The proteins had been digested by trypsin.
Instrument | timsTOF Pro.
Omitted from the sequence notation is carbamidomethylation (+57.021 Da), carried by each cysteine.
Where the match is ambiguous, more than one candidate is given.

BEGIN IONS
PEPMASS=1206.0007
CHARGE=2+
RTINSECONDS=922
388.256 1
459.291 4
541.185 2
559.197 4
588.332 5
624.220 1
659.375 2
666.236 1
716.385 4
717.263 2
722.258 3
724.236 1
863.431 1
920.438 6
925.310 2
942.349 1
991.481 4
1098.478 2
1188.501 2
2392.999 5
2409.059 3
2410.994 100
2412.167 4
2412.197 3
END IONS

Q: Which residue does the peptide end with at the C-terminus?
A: It is lysine (K).

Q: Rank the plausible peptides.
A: NAEDEYGYDSFEAGM(ox)GAEAIQK, probability 0.99

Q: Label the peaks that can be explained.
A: {"prec": 2410.994, "y9": 920.438, "y5": 588.332, "y10": 991.481, "b5": 559.197, "y7": 716.385, "y4": 459.291, "b6": 722.258, "b8-17": 925.310, "b5-18": 541.185, "y6": 659.375, "y3": 388.256, "b8": 942.349, "y8": 863.431}

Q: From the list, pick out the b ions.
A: b5, b6 and b8.

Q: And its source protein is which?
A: DNA-directed RNA polymerase subunit beta' (rpoC, B2UQY1), residues 170 to 191.